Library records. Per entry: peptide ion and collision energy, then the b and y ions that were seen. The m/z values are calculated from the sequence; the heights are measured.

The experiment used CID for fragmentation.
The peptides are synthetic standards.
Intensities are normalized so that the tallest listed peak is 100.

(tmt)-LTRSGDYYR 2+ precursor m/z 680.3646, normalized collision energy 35
859.484	100 = b6+;
501.246	94 = y3+;
430.245	12 = b6++;
1185.610	11 = b8+;
593.309	8 = b8++;
760.326	6 = y6+;
600.403	4 = b3+;
616.273	4 = y4+;
338.182	2 = y2+;
343.254	2 = b1+;
511.777	2 = b7++;
673.294	2 = y5+;
744.457	2 = b5+;
1022.547	2 = b7+;
344.221	1 = b4++;
444.302	1 = b2+

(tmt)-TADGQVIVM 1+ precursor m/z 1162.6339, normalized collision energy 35
1013.583	100 = b8+;
914.514	92 = b7+;
801.430	61 = b6+;
517.282	34 = b3+;
702.362	33 = b5+;
402.255	3 = b2+;
574.303	3 = b4+

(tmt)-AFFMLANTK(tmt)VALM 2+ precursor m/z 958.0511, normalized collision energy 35
826.984	100 = b11++;
883.526	70 = b12++;
791.465	50 = b10++;
741.931	45 = b9++;
595.344	29 = b3+;
790.506	29 = y5+;
839.469	23 = b5+;
1189.718	22 = y9+;
726.385	21 = b4+;
910.506	19 = b6+;
1076.634	16 = y8+;
807.951	15 = y12++;
891.553	15 = y6+;
1320.758	11 = y10+;
660.883	8 = y10++;
1005.596	8 = y7+;
448.276	7 = b2+;
1024.549	7 = b7+;
1467.827	6 = y11+;
1614.895	6 = y12+;
301.207	5 = b1+;
734.417	5 = y11++;
1125.596	4 = b8+;
1652.960	3 = b11+;
538.820	1 = y8++;
1482.854	1 = b9+

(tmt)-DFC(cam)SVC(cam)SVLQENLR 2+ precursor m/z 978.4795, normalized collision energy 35
1118.562	100 = y9+;
1611.762	82 = y13+;
1184.528	68 = b8+;
1304.663	66 = y11+;
772.431	64 = y6+;
739.328	61 = b4+;
1297.612	61 = b9+;
838.397	59 = b5+;
1464.693	51 = y12+;
345.197	49 = b1+;
652.296	47 = b3+;
958.532	47 = y8+;
1217.631	41 = y10+;
659.347	38 = y5+;
1085.459	38 = b7+;
998.427	37 = b6+;
1554.713	35 = b11+;
1425.670	32 = b10+;
402.246	28 = y3+;
492.266	27 = b2+;
1781.840	26 = b13+;
871.500	24 = y7+;
531.289	20 = y4+;
1668.756	16 = b12+;
288.203	2 = y2+;
609.319	2 = y10++;
806.385	2 = y13++;
436.253	1 = y7++